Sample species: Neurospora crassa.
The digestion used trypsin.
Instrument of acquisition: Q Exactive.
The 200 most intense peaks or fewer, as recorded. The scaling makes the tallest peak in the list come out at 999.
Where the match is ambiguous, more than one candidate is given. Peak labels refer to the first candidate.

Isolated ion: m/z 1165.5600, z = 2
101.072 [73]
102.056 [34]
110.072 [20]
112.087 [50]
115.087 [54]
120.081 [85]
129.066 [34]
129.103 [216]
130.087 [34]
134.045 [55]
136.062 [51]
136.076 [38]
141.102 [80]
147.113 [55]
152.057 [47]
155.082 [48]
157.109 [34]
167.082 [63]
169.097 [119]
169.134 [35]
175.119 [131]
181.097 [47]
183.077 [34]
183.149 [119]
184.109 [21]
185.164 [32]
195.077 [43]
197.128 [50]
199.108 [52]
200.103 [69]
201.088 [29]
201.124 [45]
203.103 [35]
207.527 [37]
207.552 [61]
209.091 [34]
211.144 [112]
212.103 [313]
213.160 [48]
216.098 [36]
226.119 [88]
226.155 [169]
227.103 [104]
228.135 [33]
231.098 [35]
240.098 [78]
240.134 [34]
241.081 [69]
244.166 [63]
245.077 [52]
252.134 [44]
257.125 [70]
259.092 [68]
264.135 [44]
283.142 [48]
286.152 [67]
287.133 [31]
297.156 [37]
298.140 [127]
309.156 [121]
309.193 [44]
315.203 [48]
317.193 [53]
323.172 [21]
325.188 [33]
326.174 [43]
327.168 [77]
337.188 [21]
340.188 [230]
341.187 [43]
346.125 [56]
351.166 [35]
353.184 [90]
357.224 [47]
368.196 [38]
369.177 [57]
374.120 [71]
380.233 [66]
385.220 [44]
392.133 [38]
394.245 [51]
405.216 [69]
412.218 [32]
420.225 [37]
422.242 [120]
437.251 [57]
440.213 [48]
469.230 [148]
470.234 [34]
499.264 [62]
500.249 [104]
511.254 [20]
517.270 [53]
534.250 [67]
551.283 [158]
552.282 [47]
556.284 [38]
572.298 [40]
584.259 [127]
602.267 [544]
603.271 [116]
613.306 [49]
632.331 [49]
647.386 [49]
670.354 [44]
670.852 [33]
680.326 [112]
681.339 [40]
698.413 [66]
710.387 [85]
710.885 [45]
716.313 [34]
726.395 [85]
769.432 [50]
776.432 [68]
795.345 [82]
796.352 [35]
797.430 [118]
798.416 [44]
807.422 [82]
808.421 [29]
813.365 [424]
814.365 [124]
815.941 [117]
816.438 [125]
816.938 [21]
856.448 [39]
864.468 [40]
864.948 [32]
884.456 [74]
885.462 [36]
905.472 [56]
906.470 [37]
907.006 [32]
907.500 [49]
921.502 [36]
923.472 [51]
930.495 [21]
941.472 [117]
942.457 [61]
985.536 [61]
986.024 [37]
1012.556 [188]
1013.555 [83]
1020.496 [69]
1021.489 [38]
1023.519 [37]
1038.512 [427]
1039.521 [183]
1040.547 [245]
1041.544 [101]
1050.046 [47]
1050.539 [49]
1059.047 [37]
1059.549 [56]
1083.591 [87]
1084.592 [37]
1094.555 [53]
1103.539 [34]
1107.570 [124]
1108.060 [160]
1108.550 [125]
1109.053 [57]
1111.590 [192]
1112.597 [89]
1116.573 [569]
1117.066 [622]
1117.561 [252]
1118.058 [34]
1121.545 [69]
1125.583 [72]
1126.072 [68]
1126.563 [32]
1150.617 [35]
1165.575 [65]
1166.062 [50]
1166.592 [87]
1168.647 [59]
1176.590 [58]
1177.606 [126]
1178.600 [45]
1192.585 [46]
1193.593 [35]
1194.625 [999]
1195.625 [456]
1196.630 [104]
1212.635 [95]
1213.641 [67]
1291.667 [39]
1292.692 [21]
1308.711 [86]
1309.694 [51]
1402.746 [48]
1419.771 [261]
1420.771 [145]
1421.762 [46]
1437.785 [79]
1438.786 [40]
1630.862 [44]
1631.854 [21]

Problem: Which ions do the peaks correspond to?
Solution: y1 at 134.05, y3 at 392.13, y5 at 602.27, y6 at 716.31, y7 at 813.37, y9 at 1038.51, b2 at 286.15, b3 at 385.22, b4 at 499.26, b5 at 556.28, b6 at 613.31, b7 at 726.40, b8 at 797.43, b9 at 884.46, b10 at 941.47, b11 at 1040.55, b12 at 1111.59, y2-H2O at 245.08, y3-H2O at 374.12, y5-H2O at 584.26, y7-H2O at 795.35, y9-H2O at 1020.50, y10-H3PO4 at 1121.55, y11-H3PO4 at 1192.59, b3-NH3 at 368.20, b10-H2O at 923.47, b11-NH3 at 1023.52, b12-NH3 at 1094.56, b13-H3PO4 at 1194.63, b14-H3PO4 at 1291.67, b15-H3PO4 at 1419.77, b15-H3PO4^2 at 710.39, b17-H3PO4 at 1630.86, b17-H3PO4^2 at 815.94, b18-H3PO4^2 at 864.47, b20-H3PO4^2 at 985.54, b21-H3PO4^2 at 1050.05, a3 at 357.22, a8 at 769.43, a11 at 1012.56, a12 at 1083.59, precursor-H3PO4^2 at 1116.57, internal PL-CO at 183.15, internal PN-CO at 184.11, internal PL at 211.14, internal PN at 212.10, internal ASG at 216.10, internal PK at 226.16, internal GGL at 228.14, internal EE-CO at 231.10, internal EE-H2O at 241.08, internal EE at 259.09, internal PNP at 309.16, internal NPL at 325.19, internal PLE at 340.19, internal PNPL at 422.24, internal PKPN at 437.25, internal PLEE at 469.23, internal PNPLE at 551.28, internal PKPNPL at 647.39, internal PNPLEE at 680.33, immonium E at 102.06, immonium R-NH3 at 112.09, internal PLEE 13C at 470.23, internal PNPLE 13C at 552.28, y5 13C at 603.27, b15-H3PO4^2 13C at 710.89, y7-H2O 13C at 796.35, y7 13C at 814.37, b17-H3PO4^2 13C at 816.44, b17-H3PO4^2 13C2 at 816.94, b9 13C at 885.46, a11 13C at 1013.56, y9 13C at 1039.52, b11 13C at 1041.54, b21-H3PO4^2 13C at 1050.54, a12 13C at 1084.59, b12 13C at 1112.60, precursor-H3PO4^2 13C at 1117.07, precursor-H3PO4^2 13C2 at 1117.56, precursor-H3PO4^2 13C3 at 1118.06, y11-H3PO4 13C at 1193.59, b13-H3PO4 13C at 1195.63, b13-H3PO4 13C2 at 1196.63, b15-H3PO4 13C at 1420.77, b17-H3PO4 13C at 1631.85

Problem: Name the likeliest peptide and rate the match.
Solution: REVNGGLASGVAT(ph)PKPNPLEED (99%)